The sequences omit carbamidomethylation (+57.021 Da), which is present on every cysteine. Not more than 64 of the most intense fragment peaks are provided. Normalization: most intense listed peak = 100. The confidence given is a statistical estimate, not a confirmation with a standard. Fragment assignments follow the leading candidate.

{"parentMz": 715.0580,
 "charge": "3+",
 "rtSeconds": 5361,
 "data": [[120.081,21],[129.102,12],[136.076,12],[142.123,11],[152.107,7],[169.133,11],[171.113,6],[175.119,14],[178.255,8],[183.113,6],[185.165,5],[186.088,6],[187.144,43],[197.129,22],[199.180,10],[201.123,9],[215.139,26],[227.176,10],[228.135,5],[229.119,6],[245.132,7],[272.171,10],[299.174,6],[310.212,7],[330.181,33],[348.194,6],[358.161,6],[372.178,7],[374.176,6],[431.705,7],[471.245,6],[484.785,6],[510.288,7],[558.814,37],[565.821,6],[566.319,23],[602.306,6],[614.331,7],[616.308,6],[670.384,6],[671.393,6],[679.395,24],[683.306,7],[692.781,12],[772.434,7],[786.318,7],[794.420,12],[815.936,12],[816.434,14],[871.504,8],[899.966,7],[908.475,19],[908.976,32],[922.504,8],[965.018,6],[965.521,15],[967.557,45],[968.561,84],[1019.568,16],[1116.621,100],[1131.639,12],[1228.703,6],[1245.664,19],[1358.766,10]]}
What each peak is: y1 +R 175.119 | y2 +P 272.171 | y5 +LFF 679.395 | y6 +D 794.420 | y8 +PK 1019.568 | y8++ 510.288 | y9 +P 1116.621 | y9++ 558.814 | y10 +E 1245.664 | y14++ 815.936 | y16++ +GQ 908.475 | y17++ +L 965.018 | b2 +LT 215.139 | y10-H2O++ 614.331 | y16-NH3++ 899.966 | b2-H2O 197.129 | b3-H2O 310.212 | a2 187.144 | int. LG 171.113 | int. GQ 186.088 | int. DL-CO 201.123 | int. DL 229.119 | int. LGQ 299.174 | imm. F 120.081 | y14++ M+1 816.434 | y16++ M+1 908.976
Rank 1: LTLGQGNTLEPPKDLFFPR
Estimated probability: 99%
Close rivals: -
Molecular formula: C99H155N25O28
Error: +2.3 ppm
Bond coverage: 10 of 18

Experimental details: In terms of species, the sample is from Moorella thermoacetica ATCC 39073. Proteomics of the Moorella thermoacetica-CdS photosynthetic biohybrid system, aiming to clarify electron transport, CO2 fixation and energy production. Sample conditions: strain: ATCC 39073. Digestion: trypsin. For these measurements the instrument was Orbitrap Fusion Lumos and fragmentation was done by HCD.